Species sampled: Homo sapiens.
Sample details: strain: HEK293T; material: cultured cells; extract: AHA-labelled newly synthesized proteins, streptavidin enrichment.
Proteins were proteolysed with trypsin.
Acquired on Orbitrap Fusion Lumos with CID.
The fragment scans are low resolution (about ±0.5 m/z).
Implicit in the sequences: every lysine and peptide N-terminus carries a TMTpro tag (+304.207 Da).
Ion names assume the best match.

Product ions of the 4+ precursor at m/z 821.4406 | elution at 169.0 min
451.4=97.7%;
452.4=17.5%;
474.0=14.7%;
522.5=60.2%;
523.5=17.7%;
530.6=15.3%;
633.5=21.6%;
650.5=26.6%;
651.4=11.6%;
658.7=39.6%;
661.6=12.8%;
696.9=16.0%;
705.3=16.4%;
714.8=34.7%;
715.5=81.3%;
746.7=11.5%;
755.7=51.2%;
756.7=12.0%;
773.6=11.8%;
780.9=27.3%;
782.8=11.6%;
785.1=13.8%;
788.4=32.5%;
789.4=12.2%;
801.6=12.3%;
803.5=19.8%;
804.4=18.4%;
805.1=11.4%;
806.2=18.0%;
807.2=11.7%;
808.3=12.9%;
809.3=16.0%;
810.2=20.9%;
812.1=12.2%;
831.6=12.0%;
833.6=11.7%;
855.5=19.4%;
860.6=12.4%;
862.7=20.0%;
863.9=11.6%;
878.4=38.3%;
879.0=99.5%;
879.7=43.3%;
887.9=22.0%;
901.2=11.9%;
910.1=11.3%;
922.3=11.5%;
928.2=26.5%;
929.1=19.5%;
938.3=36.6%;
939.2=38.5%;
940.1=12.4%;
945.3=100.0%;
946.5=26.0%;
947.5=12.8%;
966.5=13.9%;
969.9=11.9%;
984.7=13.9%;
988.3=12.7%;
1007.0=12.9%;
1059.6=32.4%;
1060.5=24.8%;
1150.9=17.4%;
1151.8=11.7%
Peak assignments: 451.4 = y1 | 522.5 = y2 | 755.7 = y11(2+) | 938.3 = b14(2+) | 1059.6 = b7 or b16(2+) | 650.5 = y3 | 928.2 = y14(2+) | 887.9 = b13(2+) | 633.5 = a3 or y3-NH3 | 862.7 = y13(2+) | 523.5 = y2+i | 452.4 = y1+i | 984.7 = y15(2+) | 661.6 = b3 | 812.1 = y12(2+) | 833.6 = b5 or y5-NH3 | 651.4 = y3+i
ID: QDIGDILQQIMTITDQSLDEAQAK (almost certain, 99%)
Calculated monoisotopic mass: 3281.7310 Da; Error: +0.7 ppm; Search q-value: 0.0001; From protein: Pre-B-cell leukemia transcription factor 2 (PBX2, P40425); Species: Homo sapiens